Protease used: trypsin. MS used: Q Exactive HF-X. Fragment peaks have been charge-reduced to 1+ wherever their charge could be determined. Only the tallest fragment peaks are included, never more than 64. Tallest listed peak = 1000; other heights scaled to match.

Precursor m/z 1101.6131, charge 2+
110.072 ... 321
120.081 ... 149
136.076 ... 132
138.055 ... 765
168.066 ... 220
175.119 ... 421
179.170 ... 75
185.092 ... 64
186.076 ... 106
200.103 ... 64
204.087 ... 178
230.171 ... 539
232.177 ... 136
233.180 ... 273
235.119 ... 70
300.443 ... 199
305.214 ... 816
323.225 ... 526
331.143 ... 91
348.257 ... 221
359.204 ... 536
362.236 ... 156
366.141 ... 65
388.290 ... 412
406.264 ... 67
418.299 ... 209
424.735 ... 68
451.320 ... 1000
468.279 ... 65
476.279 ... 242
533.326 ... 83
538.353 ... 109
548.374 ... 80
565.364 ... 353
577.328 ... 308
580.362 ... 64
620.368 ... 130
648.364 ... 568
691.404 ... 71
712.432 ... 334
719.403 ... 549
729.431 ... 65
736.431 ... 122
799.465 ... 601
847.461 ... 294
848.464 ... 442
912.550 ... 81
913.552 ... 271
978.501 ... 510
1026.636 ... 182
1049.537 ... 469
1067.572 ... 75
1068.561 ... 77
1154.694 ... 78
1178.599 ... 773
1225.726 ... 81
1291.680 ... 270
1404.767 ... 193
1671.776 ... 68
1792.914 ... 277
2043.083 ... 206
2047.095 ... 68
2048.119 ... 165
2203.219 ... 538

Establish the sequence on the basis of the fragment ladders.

Taking the precursor at m/z 1101.6131 with its charge of 2+, we get a neutral mass of 2201.212 Da.

The y ladder begins at 19.018 (water plus a proton) and is read from the C-terminus:
y1 451.320: +432.302 = K(+304.21)
y2 565.364: +114.044 = N
y3 712.432: +147.068 = F
y4 799.465: +87.033 = S
y5 912.550: +113.085 = L/I
From: last y ion; to: whole peptide (MH+); difference: 1289.67 = unidentified residues

The b series is read from the N-terminus and starts from a proton (1.007):
b1 362.236: +361.229 = G with the terminal +304.21
b2 476.279: +114.043 = N
b3 577.328: +101.049 = T
b4 648.364: +71.036 = A
b5 719.403: +71.039 = A
b6 847.461: +128.058 = Q
b7 978.501: +131.040 = M
b8 1049.537: +71.036 = A

The complement of y 912.550 lies 241.14 from b 1049.537: tentatively L/I + Q, order unknown

These singly charged ions give only part of the sequence: (tmtpro)-GNTAAQMA{241.14}LSFNK(tmtpro). L is written for L/I.

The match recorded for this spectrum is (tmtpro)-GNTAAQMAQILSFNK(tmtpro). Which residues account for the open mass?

241.14 = QI (calculated 241.143)
The peptide's calculated mass is 2201.212 Da.

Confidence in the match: high
Ions assigned: 120.081 -> Imm-F, 305.214 -> intact tag, 331.143 -> internal-AQM, 362.236 -> b1, 451.320 -> y1, 476.279 -> b2, 565.364 -> y2, 577.328 -> b3, 620.368 -> a4, 648.364 -> b4, 691.404 -> a5, 712.432 -> y3, 719.403 -> b5, 799.465 -> y4, 847.461 -> b6, 912.550 -> y5, 978.501 -> b7, 1049.537 -> b8